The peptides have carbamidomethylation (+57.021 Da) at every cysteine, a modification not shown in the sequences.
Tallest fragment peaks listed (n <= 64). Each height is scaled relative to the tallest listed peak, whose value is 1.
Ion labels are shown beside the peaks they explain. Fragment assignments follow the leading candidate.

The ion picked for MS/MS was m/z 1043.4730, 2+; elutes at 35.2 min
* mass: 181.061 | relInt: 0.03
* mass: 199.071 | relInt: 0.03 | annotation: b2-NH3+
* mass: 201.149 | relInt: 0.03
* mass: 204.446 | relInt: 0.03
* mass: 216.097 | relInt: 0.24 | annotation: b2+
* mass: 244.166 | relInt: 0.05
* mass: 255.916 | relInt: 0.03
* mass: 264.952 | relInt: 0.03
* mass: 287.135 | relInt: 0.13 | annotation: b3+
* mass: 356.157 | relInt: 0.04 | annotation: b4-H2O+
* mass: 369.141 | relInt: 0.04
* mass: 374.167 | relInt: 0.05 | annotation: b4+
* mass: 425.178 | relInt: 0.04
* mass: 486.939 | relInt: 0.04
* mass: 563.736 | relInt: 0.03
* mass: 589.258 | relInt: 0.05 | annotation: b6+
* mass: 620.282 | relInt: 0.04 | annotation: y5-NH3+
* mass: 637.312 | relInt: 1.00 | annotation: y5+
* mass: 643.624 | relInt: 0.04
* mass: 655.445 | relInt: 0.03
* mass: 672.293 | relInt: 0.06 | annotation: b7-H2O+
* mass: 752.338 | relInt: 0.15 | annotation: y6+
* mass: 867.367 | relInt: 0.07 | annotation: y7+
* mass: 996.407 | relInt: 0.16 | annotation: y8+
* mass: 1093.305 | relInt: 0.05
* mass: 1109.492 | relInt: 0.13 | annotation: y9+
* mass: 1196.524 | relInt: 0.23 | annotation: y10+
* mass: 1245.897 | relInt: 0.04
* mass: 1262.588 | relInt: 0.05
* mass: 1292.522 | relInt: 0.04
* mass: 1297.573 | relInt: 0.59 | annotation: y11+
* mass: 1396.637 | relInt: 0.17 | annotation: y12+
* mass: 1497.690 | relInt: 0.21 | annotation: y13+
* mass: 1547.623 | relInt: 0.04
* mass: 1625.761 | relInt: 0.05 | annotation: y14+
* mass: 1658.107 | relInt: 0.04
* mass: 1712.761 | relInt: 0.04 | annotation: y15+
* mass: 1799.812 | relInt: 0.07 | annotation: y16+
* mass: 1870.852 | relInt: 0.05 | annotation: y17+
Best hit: SQASSQTVTSLEDDPAYMR
ID confidence: 99%
Runners-up: none
Modified residues: none
Calculated mass: 2084.9321 Da
Mass error: -0.3 ppm
Matched intensity: 84%
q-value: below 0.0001
Species: Chaetomium thermophilum
Precursor neutral mass: 2084.931 Da
Residues the ladder does not order: S1-Q2, P15-R19

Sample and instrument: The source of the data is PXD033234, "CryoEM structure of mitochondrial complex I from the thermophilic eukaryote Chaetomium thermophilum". The biological source of the sample is Thermochaetoides thermophila. Sample conditions: material: purified mitochondrial complex I. Proteolysis was carried out with trypsin. Data were collected with HCD fragmentation on Orbitrap Fusion Lumos.